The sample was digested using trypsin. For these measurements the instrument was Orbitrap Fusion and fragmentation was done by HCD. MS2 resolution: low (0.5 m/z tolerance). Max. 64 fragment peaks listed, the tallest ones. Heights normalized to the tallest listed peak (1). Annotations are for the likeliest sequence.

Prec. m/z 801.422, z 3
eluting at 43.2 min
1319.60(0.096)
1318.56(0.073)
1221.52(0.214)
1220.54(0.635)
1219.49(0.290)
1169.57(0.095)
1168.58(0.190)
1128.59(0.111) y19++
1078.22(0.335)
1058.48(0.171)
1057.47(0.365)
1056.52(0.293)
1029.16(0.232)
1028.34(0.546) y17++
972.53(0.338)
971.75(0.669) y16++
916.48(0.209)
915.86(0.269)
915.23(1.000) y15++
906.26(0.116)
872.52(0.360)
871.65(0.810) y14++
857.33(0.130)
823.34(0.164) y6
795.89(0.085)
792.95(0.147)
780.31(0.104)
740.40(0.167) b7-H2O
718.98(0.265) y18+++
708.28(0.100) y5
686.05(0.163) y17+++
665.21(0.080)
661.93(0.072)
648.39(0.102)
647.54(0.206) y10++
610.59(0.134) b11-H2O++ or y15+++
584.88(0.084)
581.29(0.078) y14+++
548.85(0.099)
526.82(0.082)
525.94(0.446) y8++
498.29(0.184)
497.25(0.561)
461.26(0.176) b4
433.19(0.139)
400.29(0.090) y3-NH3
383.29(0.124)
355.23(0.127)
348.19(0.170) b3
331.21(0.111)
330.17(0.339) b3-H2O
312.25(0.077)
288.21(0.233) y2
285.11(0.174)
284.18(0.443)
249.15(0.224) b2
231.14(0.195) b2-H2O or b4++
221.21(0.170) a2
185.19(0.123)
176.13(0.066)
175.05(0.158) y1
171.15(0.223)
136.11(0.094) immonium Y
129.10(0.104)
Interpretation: FTVLISPHVN(+0.98)KDARDQYEIR
P(correct): 85%
Chemical formula: C107H168N30O33 | Theoretical neutral mass: 2401.2390 Da | Intensity explained: 46% | Bond coverage: 12 of 19 | Observed mass: 2401.244 Da | Order taken from the database: P7-N10, K11-D12, A13-R14, Q16-E18